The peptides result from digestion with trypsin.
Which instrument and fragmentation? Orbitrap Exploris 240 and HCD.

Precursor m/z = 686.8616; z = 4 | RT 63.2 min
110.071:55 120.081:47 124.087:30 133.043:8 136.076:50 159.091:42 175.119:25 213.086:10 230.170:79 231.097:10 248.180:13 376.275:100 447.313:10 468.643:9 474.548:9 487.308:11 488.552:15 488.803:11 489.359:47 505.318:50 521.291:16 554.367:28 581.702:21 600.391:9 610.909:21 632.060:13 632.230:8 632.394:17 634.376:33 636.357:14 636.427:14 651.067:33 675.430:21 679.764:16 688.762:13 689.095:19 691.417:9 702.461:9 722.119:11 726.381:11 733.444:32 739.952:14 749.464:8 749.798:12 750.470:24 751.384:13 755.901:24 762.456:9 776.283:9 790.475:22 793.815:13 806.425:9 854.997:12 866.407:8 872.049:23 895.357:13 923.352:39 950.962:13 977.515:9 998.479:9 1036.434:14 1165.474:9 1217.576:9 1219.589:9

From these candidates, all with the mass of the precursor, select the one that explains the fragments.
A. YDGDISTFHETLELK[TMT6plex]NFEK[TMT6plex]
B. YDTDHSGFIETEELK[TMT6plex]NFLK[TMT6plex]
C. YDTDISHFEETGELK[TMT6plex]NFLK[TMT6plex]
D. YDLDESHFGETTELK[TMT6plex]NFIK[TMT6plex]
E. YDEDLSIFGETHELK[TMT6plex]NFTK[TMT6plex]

B

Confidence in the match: confident
Matched peaks: 110.071 imm(H), 120.081 imm(F), 136.076 imm(Y), 213.086 ET-H2O internal, 230.170 intact tag, 231.097 ET internal, 376.275 y1, 489.359 y2, 554.367 y5²⁺, 600.391 ELK[TMT6plex] internal, 610.909 y6²⁺, 632.230 b5, 636.427 y3, 675.430 y7²⁺, 733.444 y4-NH3, 739.952 y8²⁺, 750.470 y4, 776.283 b7, 790.475 y9²⁺, 854.997 y10²⁺, 895.357 a8, 923.352 b8, 1036.434 b9, 1165.474 b10